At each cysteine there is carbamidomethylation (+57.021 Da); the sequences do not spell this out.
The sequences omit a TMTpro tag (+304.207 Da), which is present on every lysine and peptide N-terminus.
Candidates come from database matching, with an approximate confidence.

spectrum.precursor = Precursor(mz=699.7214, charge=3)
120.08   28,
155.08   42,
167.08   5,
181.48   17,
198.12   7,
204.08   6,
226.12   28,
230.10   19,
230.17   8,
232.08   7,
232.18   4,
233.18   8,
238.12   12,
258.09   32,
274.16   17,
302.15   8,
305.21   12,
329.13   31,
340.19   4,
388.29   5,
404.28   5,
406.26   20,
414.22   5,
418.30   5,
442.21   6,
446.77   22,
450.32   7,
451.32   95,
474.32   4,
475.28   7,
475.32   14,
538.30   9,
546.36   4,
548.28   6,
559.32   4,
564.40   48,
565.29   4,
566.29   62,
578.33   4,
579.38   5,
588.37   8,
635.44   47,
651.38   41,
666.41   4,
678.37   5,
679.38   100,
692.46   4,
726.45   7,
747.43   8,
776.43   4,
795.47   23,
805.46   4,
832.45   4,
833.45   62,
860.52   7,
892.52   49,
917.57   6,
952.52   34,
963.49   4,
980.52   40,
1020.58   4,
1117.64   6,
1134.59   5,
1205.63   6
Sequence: TCLPGFPGAPCAIK
Conf.: 0.99
Modifications: only the fixed ones; Calculated monoisotopic mass: 2096.1408 Da; Bond coverage: 13 of 13; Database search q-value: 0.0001; Neutral mass: 2096.142 Da; Stretches of unproven order: none
Peaks accounted for:
451.32 → y_1
564.40 → y_2
635.44 → y_3
795.47 → y_4
892.52 → y_5
446.77 → y_5^2
1020.58 → y_7
1117.64 → y_8
559.32 → y_8^2
406.26 → b_1
566.29 → b_2
679.38 → b_3
776.43 → b_4
833.45 → b_5
980.52 → b_6
1134.59 → b_8
1205.63 → b_9
548.28 → b_2-H2O
538.30 → a_2
651.38 → a_3
805.46 → a_5
952.52 → a_6
155.08 → internal PG
204.08 → internal CA-CO
226.12 → internal PGA
230.10 → internal PC-CO
232.08 → internal CA
258.09 → internal PC
302.15 → internal PGF
329.13 → internal APC
442.21 → internal PCAI
120.08 → imm(F)
305.21 → cleaved tag

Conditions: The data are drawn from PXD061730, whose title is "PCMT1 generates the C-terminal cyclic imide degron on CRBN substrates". Organisms in this study: Homo sapiens and Mus musculus. The sample: run type: fraction series; material: hippocampus; tmt channels: wild type and Crbn knockout mice (4 each); fraction: 7. Proteins were digested with trypsin. MS instrument: Orbitrap Eclipse | fragmentation: HCD.